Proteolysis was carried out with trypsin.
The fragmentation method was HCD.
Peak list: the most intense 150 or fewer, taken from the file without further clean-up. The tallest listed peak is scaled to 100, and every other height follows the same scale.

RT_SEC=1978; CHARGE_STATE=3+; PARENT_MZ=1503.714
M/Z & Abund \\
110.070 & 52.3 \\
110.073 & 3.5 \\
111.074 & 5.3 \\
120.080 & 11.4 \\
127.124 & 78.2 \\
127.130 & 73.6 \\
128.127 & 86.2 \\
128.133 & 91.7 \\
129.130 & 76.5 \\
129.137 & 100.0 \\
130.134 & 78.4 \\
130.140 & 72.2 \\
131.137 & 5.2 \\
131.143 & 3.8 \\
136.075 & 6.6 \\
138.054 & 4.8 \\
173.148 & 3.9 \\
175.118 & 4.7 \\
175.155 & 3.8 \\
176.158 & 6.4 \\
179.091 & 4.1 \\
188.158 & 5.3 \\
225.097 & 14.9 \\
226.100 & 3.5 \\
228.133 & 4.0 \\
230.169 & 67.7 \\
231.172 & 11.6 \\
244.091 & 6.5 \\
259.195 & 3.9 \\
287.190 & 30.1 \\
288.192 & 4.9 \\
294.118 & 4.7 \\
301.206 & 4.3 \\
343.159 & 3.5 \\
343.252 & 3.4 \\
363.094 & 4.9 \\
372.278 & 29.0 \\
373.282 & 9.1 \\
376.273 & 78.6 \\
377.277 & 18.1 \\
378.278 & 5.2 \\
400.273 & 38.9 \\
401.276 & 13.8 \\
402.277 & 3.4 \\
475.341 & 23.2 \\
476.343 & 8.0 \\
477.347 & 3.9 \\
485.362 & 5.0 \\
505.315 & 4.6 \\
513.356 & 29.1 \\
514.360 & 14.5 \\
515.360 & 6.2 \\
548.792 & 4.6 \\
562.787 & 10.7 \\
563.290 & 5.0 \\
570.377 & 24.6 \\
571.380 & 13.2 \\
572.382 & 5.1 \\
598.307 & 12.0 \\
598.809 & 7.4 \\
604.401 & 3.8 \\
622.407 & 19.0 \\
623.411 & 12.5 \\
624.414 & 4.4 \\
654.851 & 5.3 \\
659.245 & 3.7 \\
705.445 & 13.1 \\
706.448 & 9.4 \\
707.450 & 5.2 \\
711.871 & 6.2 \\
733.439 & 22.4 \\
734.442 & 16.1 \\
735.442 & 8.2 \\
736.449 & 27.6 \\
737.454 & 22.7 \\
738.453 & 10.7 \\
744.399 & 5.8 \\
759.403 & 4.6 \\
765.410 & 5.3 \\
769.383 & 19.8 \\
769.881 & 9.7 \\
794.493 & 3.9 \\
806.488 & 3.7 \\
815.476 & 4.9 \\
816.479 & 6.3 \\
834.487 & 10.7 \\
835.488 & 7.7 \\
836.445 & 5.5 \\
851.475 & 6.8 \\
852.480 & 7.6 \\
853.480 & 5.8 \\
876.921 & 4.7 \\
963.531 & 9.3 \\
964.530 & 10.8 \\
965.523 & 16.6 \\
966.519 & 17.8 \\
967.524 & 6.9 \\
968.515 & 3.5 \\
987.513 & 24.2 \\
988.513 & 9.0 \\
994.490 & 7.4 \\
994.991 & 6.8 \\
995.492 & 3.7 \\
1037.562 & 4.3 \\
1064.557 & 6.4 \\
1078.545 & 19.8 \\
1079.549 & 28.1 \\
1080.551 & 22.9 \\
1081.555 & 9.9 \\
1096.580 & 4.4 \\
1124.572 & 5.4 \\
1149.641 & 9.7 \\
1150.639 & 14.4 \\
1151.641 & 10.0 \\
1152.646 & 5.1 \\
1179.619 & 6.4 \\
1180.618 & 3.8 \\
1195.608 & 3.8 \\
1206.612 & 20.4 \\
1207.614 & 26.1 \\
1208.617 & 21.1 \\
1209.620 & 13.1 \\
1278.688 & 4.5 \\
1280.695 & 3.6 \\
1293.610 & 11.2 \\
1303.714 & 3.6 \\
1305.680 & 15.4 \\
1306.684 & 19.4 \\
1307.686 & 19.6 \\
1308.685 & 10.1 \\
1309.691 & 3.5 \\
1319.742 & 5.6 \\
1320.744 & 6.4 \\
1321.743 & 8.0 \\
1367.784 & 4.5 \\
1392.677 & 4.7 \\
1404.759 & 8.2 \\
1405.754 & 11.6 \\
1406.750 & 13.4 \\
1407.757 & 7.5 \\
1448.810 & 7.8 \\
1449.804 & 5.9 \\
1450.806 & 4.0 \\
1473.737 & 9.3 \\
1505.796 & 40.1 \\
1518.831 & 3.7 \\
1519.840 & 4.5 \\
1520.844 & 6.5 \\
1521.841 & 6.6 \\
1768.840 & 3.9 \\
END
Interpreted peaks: reporter ion 129.137 | reporter ion 128.133 | reporter ion 128.127 | y1 376.273 | reporter ion 130.134 | reporter ion 127.124 | reporter ion 129.130 | reporter ion 127.130 | reporter ion 130.140 | intact tag 230.169 | immonium H 110.070 | b2 400.273 | b1 287.190 | b3 513.356 | a2 372.278 | y4 736.449 | b9 13C 1207.614 | b4 570.377 | y2 475.341 | y4 13C 737.454 | b5 733.439 | b9 13C2 1208.617 | b9 1206.612 | b8 1078.545 | b10 13C2 1307.686 | b10 13C 1306.684 | y3 622.407 | y1 13C 377.277 | y6 13C 966.519 | y6 965.523 | b5 13C 734.442 | b10 1305.680 | internal SH 225.097 | b3 13C 514.360 | b2 13C 401.276 | b11 13C2 1406.750 | b4 13C 571.380 | b9 13C3 1209.620 | a5 705.445 | y3 13C 623.411 | intact tag 13C 231.172 | b11 13C 1405.754 | immonium F 120.080 | b7 13C 964.530 | y4 13C2 738.453 | b6 834.487 | b10 13C3 1308.685 | y8 1149.641 | a5 13C 706.448 | b7 963.531 | a2 13C 373.282 | b5 13C2 735.442 | b11 1404.759 | y10 13C2 1321.743 | y2 13C 476.343 | b6 13C 835.488 | b11 13C3 1407.757 | y6 13C2 967.524 | y5 851.475 | immonium Y 136.075 | y13 13C3 1521.841 | internal DQ 244.091 | y13 13C2 1520.844 | y10 13C 1320.744 | b6-H2O 816.479 | b3 13C2 515.360 | y10 1319.742 | immonium H 13C 111.074 | y1 13C2 378.278 | a5 13C2 707.450 | reporter ion 131.137 | b4 13C2 572.382 | a3 485.362 | b1 13C 288.192 | internal SC[Carbamidomethyl]D 363.094 | y13 13C 1519.840 | y3 13C2 624.414 | internal QV 228.133 | a1 259.195 | y2 13C2 477.347 | reporter ion 131.143 | y3-H2O 604.401 | a6 806.488 | y13 1518.831 | internal SH 13C 226.100 | internal DQV 343.159 | b2 13C2 402.277
Sequence: [TMT6plex]-GILGYTEDQVVSC[Carbamidomethyl]DFNSN[Deamidated]SHSSTFDAGAGIALNDNFVK[TMT6plex] - 0.40 or [TMT6plex]-GILGYTEDQVVSC[Carbamidomethyl]DFN[Deamidated]SNSHSSTFDAGAGIALNDNFVK[TMT6plex] - 0.35 or [TMT6plex]-GILGYTEDQVVSC[Carbamidomethyl]DFNSNSHSSTFDAGAGIALNDNFVK[TMT6plex] picked at isotope +1 - 0.15 or something unlisted - 0.10
Precursor neutral mass: 4508.120 Da